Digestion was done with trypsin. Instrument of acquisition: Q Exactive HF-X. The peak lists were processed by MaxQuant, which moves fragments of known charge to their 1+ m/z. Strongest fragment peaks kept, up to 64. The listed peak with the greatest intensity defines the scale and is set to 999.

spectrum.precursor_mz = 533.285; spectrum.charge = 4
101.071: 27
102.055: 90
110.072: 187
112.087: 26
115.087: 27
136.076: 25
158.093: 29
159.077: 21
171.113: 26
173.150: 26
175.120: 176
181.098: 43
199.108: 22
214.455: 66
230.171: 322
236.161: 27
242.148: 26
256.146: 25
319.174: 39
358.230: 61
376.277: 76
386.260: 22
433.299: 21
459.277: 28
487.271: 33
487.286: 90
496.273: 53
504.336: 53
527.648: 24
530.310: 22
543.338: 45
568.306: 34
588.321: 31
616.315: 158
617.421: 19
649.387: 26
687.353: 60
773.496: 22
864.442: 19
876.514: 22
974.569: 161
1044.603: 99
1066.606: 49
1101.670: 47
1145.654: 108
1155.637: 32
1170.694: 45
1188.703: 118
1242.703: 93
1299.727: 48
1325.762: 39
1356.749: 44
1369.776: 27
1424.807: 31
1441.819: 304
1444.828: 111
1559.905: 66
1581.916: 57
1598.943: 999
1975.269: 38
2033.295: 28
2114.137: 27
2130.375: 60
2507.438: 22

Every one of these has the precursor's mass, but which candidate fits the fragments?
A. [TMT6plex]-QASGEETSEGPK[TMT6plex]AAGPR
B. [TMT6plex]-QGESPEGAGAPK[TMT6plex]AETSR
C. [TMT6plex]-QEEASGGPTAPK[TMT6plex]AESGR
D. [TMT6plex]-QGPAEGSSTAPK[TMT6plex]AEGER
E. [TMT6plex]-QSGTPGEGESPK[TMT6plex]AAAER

C - [TMT6plex]-QEEASGGPTAPK[TMT6plex]AESGR. In terms of matched b and y ions, the counts are 3 for A, 3 for B, 13 for C, 3 for D and 3 for E.

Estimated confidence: 0.99
Annotated peaks: [(101.071, "imm Q"), (102.055, "imm E"), (112.087, "imm R-NH3"), (158.093, "y1-NH3"), (175.120, "y1"), (230.171, "whole tag"), (319.174, "y3"), (358.230, "b1"), (459.277, "a2"), (487.271, "b2"), (487.286, "y7++"), (588.321, "a3"), (616.315, "b3"), (687.353, "b4"), (876.514, "y6"), (1044.603, "y8"), (1145.654, "y9"), (1242.703, "y10"), (1299.727, "y11"), (1356.749, "y12")]